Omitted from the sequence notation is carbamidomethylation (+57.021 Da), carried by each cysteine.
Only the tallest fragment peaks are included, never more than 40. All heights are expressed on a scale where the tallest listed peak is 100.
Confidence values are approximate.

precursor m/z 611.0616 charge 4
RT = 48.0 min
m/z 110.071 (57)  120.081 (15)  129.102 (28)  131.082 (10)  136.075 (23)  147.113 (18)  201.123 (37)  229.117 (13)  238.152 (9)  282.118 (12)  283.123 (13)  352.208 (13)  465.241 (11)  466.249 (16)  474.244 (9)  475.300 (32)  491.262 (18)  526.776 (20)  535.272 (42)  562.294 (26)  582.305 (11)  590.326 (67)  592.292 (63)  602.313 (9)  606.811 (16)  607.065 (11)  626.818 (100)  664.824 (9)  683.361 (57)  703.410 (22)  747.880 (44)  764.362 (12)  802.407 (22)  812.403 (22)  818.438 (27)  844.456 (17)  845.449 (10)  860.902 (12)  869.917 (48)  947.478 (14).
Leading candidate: ERLASLSSHAAELEEDLDTARK (confidence 0.99)
Elemental formula: C101H169N31O39 | Error: -0.9 ppm | Matched intensity: 74% | Protein: Liprin-alpha 1 (Ppfia1, B8QI33) | Protein positions: 270-291 | Protein's organism: Mus musculus
Ions assigned: {"626.818": "b12++", "590.326": "y5", "683.361": "b13++", "110.071": "imm H", "869.917": "b16++", "747.880": "b14++", "201.123": "int(SL)", "475.300": "y4", "129.102": "y1-H2O", "818.438": "y7", "562.294": "b11++", "812.403": "b15++", "703.410": "y6", "526.776": "b10++", "491.262": "b9++", "147.113": "y1", "844.456": "b8", "606.811": "p-NH3++++", "947.478": "y8", "352.208": "y6++", "229.117": "int(DL)", "860.902": "b16-H2O++", "607.065": "p-NH3++++ isotope", "465.241": "y8-H2O++", "238.152": "y4++", "474.244": "y8++"}

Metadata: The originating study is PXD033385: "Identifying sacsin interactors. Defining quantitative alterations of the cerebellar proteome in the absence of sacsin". Species in the dataset: Homo sapiens and Mus musculus. Sample details: strain: C57BL/6; material: cerebellum; genotype: Sacs knockout; extract: whole tissue lysate (8 M urea); method: Orbitrap Exploris 480. Digest: trypsin. The experiment used HCD for fragmentation.